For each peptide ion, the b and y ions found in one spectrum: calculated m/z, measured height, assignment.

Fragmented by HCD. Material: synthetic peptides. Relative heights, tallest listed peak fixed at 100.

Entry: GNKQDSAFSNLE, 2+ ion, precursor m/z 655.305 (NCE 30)
    mass=148.060 relInt=58 assignment=y1
    mass=261.145 relInt=100 assignment=y2
    mass=375.187 relInt=13 assignment=y3
    mass=428.225 relInt=32 assignment=b4
    mass=462.219 relInt=23 assignment=y4
    mass=525.236 relInt=20 assignment=b10++
    mass=543.252 relInt=31 assignment=b5
    mass=581.778 relInt=41 assignment=b11++
    mass=701.321 relInt=39 assignment=b7
    mass=848.390 relInt=33 assignment=b8
    mass=935.422 relInt=18 assignment=b9
    mass=1049.465 relInt=80 assignment=b10

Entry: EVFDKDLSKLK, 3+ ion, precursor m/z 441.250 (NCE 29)
    mass=147.113 relInt=12 assignment=y1
    mass=229.118 relInt=5 assignment=b2
    mass=238.166 relInt=4 assignment=y4++
    mass=260.197 relInt=13 assignment=y2
    mass=294.708 relInt=11 assignment=y5++
    mass=352.221 relInt=2 assignment=y6++
    mass=388.292 relInt=7 assignment=y3
    mass=416.269 relInt=24 assignment=y7++
    mass=473.782 relInt=43 assignment=y8++
    mass=475.324 relInt=40 assignment=y4
    mass=547.316 relInt=100 assignment=y9++
    mass=588.319 relInt=4 assignment=b10++
    mass=588.408 relInt=11 assignment=y5
    mass=596.850 relInt=6 assignment=y10++
    mass=619.309 relInt=4 assignment=b5
    mass=703.435 relInt=21 assignment=y6
    mass=734.336 relInt=1 assignment=b6
    mass=831.530 relInt=6 assignment=y7
    mass=946.557 relInt=5 assignment=y8

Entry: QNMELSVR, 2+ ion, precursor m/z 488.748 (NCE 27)
    mass=175.119 relInt=18 assignment=y1
    mass=243.109 relInt=15 assignment=b2
    mass=274.187 relInt=13 assignment=y2
    mass=361.219 relInt=82 assignment=y3
    mass=367.697 relInt=8 assignment=y6++
    mass=374.149 relInt=4 assignment=b3
    mass=424.718 relInt=1 assignment=y7++
    mass=474.303 relInt=100 assignment=y4
    mass=603.346 relInt=69 assignment=y5
    mass=734.387 relInt=57 assignment=y6
    mass=848.429 relInt=17 assignment=y7

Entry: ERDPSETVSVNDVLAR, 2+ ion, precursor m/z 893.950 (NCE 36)
    mass=175.119 relInt=45 assignment=y1
    mass=246.156 relInt=6 assignment=y2
    mass=286.151 relInt=18 assignment=b2
    mass=359.240 relInt=7 assignment=y3
    mass=401.178 relInt=100 assignment=b3
    mass=458.309 relInt=85 assignment=y4
    mass=665.299 relInt=4 assignment=b12++
    mass=687.378 relInt=5 assignment=y6
    mass=714.305 relInt=12 assignment=b6
    mass=786.447 relInt=7 assignment=y7
    mass=829.429 relInt=39 assignment=y15++
    mass=873.479 relInt=35 assignment=y8
    mass=914.421 relInt=4 assignment=b8
    mass=972.547 relInt=17 assignment=y9
    mass=1001.453 relInt=7 assignment=b9
    mass=1073.595 relInt=33 assignment=y10
    mass=1289.670 relInt=5 assignment=y12
    mass=1329.592 relInt=53 assignment=b12
    mass=1386.722 relInt=61 assignment=y13

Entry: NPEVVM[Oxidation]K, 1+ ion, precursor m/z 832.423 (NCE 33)
    mass=147.113 relInt=8 assignment=y1
    mass=212.103 relInt=54 assignment=b2
    mass=294.148 relInt=38 assignment=y2
    mass=341.146 relInt=59 assignment=b3
    mass=393.217 relInt=48 assignment=y3
    mass=440.214 relInt=100 assignment=b4
    mass=492.285 relInt=22 assignment=y4
    mass=539.282 relInt=41 assignment=b5
    mass=621.328 relInt=9 assignment=y5
    mass=686.318 relInt=12 assignment=b6
    mass=718.380 relInt=25 assignment=y6

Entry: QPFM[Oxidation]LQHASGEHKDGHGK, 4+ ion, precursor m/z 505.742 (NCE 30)
    mass=147.113 relInt=16 assignment=y1
    mass=204.134 relInt=31 assignment=y2
    mass=321.172 relInt=25 assignment=y6++
    mass=341.193 relInt=6 assignment=y3
    mass=389.701 relInt=62 assignment=y7++
    mass=398.215 relInt=19 assignment=y4
    mass=420.534 relInt=47 assignment=y12+++
    mass=449.716 relInt=28 assignment=b7++
    mass=463.220 relInt=9 assignment=y13+++
    mass=482.733 relInt=12 assignment=y9++
    mass=485.234 relInt=66 assignment=b8++
    mass=500.915 relInt=59 assignment=y14+++
    mass=513.242 relInt=66 assignment=y5
    mass=526.249 relInt=53 assignment=y10++
    mass=549.927 relInt=78 assignment=y15+++
    mass=561.768 relInt=84 assignment=y11++
    mass=598.950 relInt=100 assignment=y16+++
    mass=621.782 relInt=12 assignment=b11++
    mass=625.285 relInt=28 assignment=b17+++
    mass=630.297 relInt=81 assignment=y12++
    mass=631.300 relInt=28 assignment=y17+++
    mass=633.307 relInt=6 assignment=b5
    mass=641.337 relInt=34 assignment=y6
    mass=694.327 relInt=6 assignment=y13++
    mass=750.869 relInt=31 assignment=y14++
    mass=778.395 relInt=6 assignment=y7
    mass=1051.492 relInt=6 assignment=y10